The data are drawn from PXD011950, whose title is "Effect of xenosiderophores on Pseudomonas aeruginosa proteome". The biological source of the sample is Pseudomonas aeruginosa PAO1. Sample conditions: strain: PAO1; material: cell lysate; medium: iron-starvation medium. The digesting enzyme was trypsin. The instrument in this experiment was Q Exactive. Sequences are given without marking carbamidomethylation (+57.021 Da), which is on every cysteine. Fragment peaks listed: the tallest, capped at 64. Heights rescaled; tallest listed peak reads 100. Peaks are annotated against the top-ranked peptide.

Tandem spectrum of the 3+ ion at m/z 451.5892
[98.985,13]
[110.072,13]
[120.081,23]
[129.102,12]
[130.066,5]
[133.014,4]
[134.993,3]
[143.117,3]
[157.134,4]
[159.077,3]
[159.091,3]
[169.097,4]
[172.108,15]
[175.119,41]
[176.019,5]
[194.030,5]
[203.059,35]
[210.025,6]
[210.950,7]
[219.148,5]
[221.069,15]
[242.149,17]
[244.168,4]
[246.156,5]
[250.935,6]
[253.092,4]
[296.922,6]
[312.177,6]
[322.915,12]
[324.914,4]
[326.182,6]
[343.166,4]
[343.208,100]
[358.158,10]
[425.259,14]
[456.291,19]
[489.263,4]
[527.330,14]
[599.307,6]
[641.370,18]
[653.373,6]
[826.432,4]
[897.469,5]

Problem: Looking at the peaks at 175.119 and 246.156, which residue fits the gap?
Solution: The interval measures 71.037 and matches alanine (A), residue mass 71.037.

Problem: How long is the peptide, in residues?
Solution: It contains 13 residues.

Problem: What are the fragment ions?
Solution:
175.119 → y1 +R
246.156 → y2 +A
343.208 → y3 +P
172.108 → y3++
456.291 → y4 +L
527.330 → y5 +A
641.370 → y6 +N
242.149 → b3 +AGL
599.307 → b6 +LED
826.432 → b8 +LN
897.469 → b9 +A
326.182 → y3-NH3
169.097 → int(PA)
358.158 → int(LED)

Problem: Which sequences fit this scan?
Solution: AGLLEDLNALPAR, probability 99%

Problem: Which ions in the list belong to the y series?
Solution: y1, y2, y3, y4, y5 and y6.

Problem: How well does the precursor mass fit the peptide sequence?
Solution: Against the calculated m/z of 451.5893, the error is -0.1 ppm.